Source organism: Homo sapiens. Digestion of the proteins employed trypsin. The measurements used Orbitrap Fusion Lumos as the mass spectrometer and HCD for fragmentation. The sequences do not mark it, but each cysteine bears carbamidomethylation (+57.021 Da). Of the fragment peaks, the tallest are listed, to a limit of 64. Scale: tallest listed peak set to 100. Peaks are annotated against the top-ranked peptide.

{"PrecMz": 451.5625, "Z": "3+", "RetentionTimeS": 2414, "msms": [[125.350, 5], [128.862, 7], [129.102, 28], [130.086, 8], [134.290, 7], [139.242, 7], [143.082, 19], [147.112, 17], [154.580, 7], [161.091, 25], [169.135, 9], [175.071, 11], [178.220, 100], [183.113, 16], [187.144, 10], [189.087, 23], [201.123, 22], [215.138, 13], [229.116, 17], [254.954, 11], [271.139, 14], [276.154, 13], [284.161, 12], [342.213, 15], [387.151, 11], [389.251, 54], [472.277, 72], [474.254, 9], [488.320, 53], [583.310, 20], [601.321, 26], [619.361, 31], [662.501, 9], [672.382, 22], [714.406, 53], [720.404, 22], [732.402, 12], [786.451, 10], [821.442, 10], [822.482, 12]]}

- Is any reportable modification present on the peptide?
  Yes, the following: a diglycine remnant of ubiquitin on K10.

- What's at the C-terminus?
  Lysine, written K.

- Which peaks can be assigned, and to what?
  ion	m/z
y1 +K	147.112
y2 +K(gg)	389.251
y3 +V	488.320
y4 +M	619.361
y5 +T	720.404
y6 +T	821.442
b2 +LD	229.116
y1-H2O	129.102
y1-NH3	130.086
a2	201.123

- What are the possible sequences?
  {"LDSSETTMVK(gg)K": 0.99}

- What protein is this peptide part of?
  SUMO-activating enzyme subunit 1 (SAE1, Q9UBE0), residues 199 to 209.

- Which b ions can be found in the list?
  b2.

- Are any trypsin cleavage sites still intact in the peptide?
  None present.

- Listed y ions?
  y1, y2, y3, y4, y5 and y6.